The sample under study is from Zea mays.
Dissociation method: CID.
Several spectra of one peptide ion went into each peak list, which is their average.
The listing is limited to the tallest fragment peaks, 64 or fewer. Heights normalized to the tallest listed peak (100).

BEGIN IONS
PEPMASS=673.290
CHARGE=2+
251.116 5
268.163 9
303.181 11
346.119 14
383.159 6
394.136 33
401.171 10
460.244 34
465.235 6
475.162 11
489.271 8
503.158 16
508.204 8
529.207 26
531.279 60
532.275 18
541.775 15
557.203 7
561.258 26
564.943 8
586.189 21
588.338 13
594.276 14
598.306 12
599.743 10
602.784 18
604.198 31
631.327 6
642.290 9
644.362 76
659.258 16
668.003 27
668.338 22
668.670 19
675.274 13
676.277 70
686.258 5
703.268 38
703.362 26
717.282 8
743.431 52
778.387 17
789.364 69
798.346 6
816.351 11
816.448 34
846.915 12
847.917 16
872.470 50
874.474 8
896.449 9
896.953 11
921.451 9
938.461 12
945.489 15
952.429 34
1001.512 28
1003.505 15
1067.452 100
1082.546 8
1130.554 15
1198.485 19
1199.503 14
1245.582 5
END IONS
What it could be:
- FMDYLDEEQR: very strong
Theoretical neutral mass: 1344.5656 Da
Ion assignments: 303.181 y2; 561.258 y4; 676.277 y5; 789.364 y6; 952.429 y7; 1067.452 y8; 1198.485 y9; 599.743 y9^2; 394.136 b3; 557.203 b4; 659.258 y5-NH3; 251.116 a2; 529.207 a4; 1199.503 y9+i